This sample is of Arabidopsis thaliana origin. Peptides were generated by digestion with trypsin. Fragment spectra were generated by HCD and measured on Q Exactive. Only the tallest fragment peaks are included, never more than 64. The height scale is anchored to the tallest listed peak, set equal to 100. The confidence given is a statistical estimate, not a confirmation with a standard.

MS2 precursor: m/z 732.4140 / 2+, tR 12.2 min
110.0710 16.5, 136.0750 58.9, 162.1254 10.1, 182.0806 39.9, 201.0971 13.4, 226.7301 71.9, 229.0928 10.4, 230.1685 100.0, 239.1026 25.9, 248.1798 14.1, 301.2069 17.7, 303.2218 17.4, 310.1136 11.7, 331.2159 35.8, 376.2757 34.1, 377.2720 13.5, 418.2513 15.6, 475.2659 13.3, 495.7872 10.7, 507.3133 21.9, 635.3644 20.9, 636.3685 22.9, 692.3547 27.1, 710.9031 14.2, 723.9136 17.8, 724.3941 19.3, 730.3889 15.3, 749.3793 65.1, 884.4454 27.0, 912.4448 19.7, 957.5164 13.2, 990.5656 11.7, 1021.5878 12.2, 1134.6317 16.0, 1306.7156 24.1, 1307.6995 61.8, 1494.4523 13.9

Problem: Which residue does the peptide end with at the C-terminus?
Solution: Lysine [K].

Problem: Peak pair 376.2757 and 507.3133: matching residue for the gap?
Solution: The observed gap, 131.0376, agrees with the residue mass of methionine (M), 131.0405.

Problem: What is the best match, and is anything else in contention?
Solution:
#1 [TMT6plex]-TSGPGTVQMK[TMT6plex] | 0.99

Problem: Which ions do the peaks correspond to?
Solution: 376.2757 = y1 +K[TMT6plex], 507.3133 = y2 +M, 635.3644 = y3 +Q, 331.2159 = b1 +[TMT6plex]-T, 418.2513 = b2 +S, 475.2659 = b3 +G, 730.3889 = b6 +PGT, 957.5164 = b8 +VQ, 303.2218 = a1, 723.9136 = precursor-NH3^2, 230.1685 = whole tag

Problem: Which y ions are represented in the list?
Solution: y1, y2 and y3.

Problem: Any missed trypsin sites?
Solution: It has none.